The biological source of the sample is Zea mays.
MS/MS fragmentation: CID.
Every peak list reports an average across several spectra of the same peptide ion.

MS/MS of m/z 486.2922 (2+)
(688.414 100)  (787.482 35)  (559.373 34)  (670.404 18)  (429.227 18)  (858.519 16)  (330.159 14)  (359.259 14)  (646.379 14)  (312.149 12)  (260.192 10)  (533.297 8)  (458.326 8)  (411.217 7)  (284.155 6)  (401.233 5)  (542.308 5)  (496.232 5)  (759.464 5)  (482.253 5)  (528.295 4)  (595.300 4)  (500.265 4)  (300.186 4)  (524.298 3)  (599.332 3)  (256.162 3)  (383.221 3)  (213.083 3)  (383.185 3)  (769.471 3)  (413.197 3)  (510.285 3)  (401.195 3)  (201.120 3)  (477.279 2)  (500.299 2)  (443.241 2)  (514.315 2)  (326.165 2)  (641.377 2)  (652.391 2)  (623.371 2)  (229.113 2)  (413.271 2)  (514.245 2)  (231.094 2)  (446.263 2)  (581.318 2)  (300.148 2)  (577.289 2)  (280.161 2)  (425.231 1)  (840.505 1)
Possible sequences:
- [Acetyl]-AAVETVVLK 0.99
Mods: acetylation on the N-terminus
Molecular formula: C44H78N10O14
Bond coverage: 7 of 8
Stretches of unproven order: L8-K9
Labelled peaks: int TV 201.120; int ET-H2O 213.083; int VE 229.113; int ET 231.094; a3 256.162; y2 260.192; b3 284.155; int AVE 300.148; int TVV 300.186; int VET-H2O 312.149; int VET 330.159; y3 359.259; int AVET 401.195; b4 413.197; int TVVL 413.271; int VETV 429.227; y4 458.326; precursor-H2O²⁺ 477.279; b5-H2O 496.232; b5 514.245; y5 559.373; b6-H2O 595.300; y6-H2O 670.404; y6 688.414; y7-H2O 769.471; y7 787.482; y8-H2O 840.505; y8 858.519